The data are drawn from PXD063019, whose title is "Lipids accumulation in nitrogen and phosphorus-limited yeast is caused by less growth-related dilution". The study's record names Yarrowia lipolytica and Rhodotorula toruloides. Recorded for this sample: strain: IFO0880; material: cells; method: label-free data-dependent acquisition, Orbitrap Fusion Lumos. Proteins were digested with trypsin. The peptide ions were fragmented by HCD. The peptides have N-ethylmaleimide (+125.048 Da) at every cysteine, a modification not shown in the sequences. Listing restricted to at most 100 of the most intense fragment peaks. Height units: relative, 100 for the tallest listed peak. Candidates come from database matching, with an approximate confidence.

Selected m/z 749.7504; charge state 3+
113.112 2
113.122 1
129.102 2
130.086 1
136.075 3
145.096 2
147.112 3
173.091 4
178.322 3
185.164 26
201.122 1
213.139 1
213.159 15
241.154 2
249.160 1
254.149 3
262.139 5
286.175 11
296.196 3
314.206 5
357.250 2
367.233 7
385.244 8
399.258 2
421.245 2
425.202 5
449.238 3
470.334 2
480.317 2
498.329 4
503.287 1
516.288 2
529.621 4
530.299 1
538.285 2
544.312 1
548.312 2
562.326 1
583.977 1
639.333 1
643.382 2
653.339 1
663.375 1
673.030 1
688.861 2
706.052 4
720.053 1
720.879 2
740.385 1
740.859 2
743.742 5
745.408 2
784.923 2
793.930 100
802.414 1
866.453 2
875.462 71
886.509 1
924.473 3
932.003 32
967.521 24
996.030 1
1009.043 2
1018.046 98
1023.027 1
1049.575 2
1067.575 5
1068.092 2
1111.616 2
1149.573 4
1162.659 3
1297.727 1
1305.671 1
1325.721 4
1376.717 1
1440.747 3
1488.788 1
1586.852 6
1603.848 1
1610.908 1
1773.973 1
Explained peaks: 147.112 = y1 +K; 262.139 = y2 +D; 425.202 = y3 +Y; 538.285 = y4 +L; 639.333 = y5 +T; 740.385 = y6 +T; 924.473 = y8 +PS; 1149.573 = y10 +PQ; 1305.671 = y11 +R; 653.339 = y11++; 1376.717 = y12 +A; 688.861 = y12++; 745.408 = y13++ +I; 1586.852 = y14 +P; 793.930 = y14++; 875.462 = y15++ +Y; 932.003 = y16++ +L; 967.521 = y17++ +A; 1018.046 = y18++ +T; 1067.575 = y19++ +V; 213.159 = b2 +IV; 314.206 = b3 +T; 385.244 = b4 +A; 498.329 = b5 +L; 129.102 = y1-H2O; 130.086 = y1-NH3; 784.923 = y14-H2O++; 866.453 = y15-H2O++; 1009.043 = y18-H2O++; 296.196 = b3-H2O; 367.233 = b4-H2O; 480.317 = b5-H2O; 643.382 = b6-H2O; 185.164 = a2; 357.250 = a4; 470.334 = a5; 743.742 = precursor-H2O+++; 145.096 = int. TA-CO; 173.091 = int. TA; 201.122 = int. VT; 286.175 = int. TAL; 449.238 = int. TALY; 136.075 = imm. Y
Proposed peptides: {"IVTALYPIARPQPSTTLYDK": "99%"}
Modified residues: none | Elemental formula: C104H167N25O30 | Monoisotopic mass: 2246.2311 Da | Explained intensity: 87% | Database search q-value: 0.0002 | Neutral mass: 2246.229 Da | Order not fixed by the main ion series: P11-Q12, P13-S14